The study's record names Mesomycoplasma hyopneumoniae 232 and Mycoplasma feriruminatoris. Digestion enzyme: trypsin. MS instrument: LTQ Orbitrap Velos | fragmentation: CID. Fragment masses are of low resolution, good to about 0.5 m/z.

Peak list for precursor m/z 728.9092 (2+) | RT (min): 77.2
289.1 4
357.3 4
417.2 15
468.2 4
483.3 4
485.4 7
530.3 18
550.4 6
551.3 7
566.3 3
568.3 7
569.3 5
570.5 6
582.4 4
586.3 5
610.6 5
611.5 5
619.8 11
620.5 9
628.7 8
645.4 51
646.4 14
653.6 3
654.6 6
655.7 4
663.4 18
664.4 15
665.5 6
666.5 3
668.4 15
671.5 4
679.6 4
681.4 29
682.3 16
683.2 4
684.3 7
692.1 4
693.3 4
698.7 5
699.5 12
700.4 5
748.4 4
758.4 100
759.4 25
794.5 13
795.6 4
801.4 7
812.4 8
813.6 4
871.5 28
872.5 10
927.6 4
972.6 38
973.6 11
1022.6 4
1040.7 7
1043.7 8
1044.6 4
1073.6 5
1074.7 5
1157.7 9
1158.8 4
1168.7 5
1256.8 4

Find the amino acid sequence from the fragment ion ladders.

Precursor (2+) at m/z 728.9092: neutral mass 1455.804 Da.

We read the y series from the C-terminus, starting from water plus a proton (19.018):
y2 289.1: +270.1 = maybe N + R; order not shown
y3 417.2: +128.1 = K/Q
y4 530.3: +113.1 = L/I
y5 645.4: +115.1 = D
y6 758.4: +113.0 = L/I
y7 871.5: +113.1 = L/I
y8 972.6: +101.1 = T
y9 1043.7: +71.1 = A
y10 1157.7: +114.0 = N
y11 1256.8: +99.1 = V
From the last y ion to the whole peptide (MH+): 200.0 = maybe A + E, or L/I + S, or T + V; order not shown

Starting from a proton (1.007), the b series reads from the N-terminus:
b 485.4: +484.4 = unidentified residues
b 586.3: +100.9 = T
b 699.5: +113.2 = L/I
b 812.4: +112.9 = L/I
b 927.6: +115.2 = D
b 1040.7: +113.1 = L/I
b 1168.7: +128.0 = K/Q
Final b -> MH+ less water: 270.1 = maybe N + R; order not shown

Putting the steps together: <200.0>VNATLLDL(K/Q)<270.1>. This is not a full sequence. L is written for L/I.

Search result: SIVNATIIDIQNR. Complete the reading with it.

SI accounts for the 200.0 gap (calc. 200.116).
NR accounts for the 270.1 gap (calc. 270.144).
The peptide's calculated mass is 1455.805 Da.

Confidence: 0.99
Fragment annotation:
289.1 → y2
417.2 → y3
468.2 → b5-NH3
485.4 → b5
530.3 → y4
568.3 → b6-H2O
586.3 → b6
619.8 → y11-H2O 2+
645.4 → y5
646.4 → y5 iso1
681.4 → b7-H2O
682.3 → b7-H2O iso1
699.5 → b7
700.4 → b7 iso1
758.4 → y6
759.4 → y6 iso1
794.5 → b8-H2O
812.4 → b8
813.6 → b8 iso1
871.5 → y7
872.5 → y7 iso1
927.6 → b9
972.6 → y8
973.6 → y8 iso1
1022.6 → b10-H2O
1040.7 → b10
1043.7 → y9
1044.6 → y9 iso1
1157.7 → y10
1158.8 → y10 iso1
1168.7 → b11
1256.8 → y11